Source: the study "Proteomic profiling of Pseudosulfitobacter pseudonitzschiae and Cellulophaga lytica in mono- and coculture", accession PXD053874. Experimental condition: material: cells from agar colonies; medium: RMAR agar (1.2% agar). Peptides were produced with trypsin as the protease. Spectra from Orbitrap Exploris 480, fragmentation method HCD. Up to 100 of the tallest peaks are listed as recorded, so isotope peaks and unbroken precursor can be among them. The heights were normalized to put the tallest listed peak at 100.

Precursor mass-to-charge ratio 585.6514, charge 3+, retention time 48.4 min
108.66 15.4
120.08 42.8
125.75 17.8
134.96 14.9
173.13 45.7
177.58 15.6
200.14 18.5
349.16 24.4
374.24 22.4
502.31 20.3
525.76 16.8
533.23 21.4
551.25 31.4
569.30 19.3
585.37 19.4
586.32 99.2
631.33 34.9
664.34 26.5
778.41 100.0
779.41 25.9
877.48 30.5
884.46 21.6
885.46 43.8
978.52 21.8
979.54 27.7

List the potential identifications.
TTYNALITVFEQNLK
Est. probability: 0.99

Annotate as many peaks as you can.
120.08 imm(F); 374.24 y3; 502.31 y4; 533.23 b5-H2O; 551.25 b5; 631.33 y5; 664.34 b6; 778.41 y6; 779.41 y6 iso1; 877.48 y7; 978.52 y8

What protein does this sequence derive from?
Valine--tRNA ligase (valS, F0RAM1, Cellulophaga lytica), residues 672 to 686.

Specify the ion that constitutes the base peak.
The ion at m/z 778.41 is y6, corresponding to the last 6 residues (FEQNLK), charge 1+.

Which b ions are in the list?
b5 and b6.